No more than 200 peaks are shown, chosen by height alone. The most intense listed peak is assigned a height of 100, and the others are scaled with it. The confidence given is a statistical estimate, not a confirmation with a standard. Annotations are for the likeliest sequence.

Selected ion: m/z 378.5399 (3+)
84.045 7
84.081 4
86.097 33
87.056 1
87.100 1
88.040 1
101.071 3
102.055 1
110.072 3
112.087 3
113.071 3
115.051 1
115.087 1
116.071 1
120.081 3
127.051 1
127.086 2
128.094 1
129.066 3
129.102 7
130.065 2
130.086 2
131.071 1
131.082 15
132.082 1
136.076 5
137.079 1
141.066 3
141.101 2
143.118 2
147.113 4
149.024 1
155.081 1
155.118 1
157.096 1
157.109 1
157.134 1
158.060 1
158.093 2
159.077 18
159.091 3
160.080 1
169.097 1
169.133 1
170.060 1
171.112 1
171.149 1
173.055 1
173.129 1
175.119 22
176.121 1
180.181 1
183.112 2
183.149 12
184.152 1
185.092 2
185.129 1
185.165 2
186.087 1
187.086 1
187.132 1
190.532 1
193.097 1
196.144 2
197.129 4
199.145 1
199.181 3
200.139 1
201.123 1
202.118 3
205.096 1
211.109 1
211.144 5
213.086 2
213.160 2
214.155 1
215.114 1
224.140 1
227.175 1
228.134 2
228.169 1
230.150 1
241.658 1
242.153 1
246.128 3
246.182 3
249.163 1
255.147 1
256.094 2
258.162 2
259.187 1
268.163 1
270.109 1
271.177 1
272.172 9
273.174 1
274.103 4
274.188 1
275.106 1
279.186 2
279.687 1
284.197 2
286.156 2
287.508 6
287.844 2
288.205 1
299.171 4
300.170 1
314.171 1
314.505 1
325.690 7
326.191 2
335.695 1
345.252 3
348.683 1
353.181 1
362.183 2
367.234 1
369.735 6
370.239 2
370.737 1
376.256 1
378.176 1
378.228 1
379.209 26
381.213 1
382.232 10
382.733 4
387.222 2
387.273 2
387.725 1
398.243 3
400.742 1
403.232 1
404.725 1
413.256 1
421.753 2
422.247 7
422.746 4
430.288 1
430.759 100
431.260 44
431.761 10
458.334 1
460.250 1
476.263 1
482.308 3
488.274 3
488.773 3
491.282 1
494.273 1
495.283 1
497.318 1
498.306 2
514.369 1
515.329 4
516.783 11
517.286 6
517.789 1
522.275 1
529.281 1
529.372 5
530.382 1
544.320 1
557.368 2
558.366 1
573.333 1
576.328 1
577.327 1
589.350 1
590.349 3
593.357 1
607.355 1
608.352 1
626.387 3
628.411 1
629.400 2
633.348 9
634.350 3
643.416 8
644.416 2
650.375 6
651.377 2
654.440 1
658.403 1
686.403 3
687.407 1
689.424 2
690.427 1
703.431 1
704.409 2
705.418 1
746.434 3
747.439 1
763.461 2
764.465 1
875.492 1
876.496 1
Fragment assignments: 175.12: y1 +R | 430.29: y3 +VR | 593.36: y4 +Y | 650.38: y5 +G | 325.69: y5++ | 763.46: y6 +L | 382.23: y6++ | 430.76: y7++ +P | 287.51: y7+++ | 488.27: y8++ +D | 516.78: y9++ +G | 159.08: b2 +TG | 274.10: b3 +D | 157.11: y1-H2O | 158.09: y1-NH3 | 576.33: y4-NH3 | 633.35: y5-NH3 | 746.43: y6-NH3 | 422.25: y7-NH3++ | 141.07: b2-H2O | 256.09: b3-H2O | 131.08: a2 | 143.12: LG-CO internal | 171.11: LG internal | 173.06: GD internal | 183.15: PL-CO internal | 185.09: DP-CO internal | 211.14: PL internal | 213.09: DP internal | 268.16: PLG internal | 270.11: GDP internal | 476.26: GYVR internal | 686.40: PLGYVR internal | 86.10: imm. L/I | 88.04: imm. D | 112.09: imm. R-NH3 | 136.08: imm. Y | 87.10: imm. L/I 13C | 137.08: imm. Y 13C | 160.08: b2 13C | 176.12: y1 13C | 184.15: PL-CO internal 13C | 275.11: b3 13C | 287.84: y7+++ 13C | 326.19: y5++ 13C | 382.73: y6++ 13C | 422.75: y7-NH3++ 13C | 431.26: y7++ 13C | 431.76: y7++ 13C2 | 488.77: y8++ 13C | 517.29: y9++ 13C | 517.79: y9++ 13C2 | 577.33: y4-NH3 13C | 634.35: y5-NH3 13C | 651.38: y5 13C | 687.41: PLGYVR internal 13C | 747.44: y6-NH3 13C | 764.47: y6 13C
Best candidate: TGDPLGYVRR
Reliability: secure, 99%
Formula: C49H80N16O15 | Error: -0.9 ppm | Intensity explained: 62% | Bonds covered: 8 of 9 | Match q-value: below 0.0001 | Protein's organism: Frankia alni

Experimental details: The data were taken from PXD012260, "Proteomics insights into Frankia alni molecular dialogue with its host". The sample under study is from Frankia alni ACN14a. Sample conditions: strain: ACN14a. Proteolysis: trypsin. The data come from Q Exactive.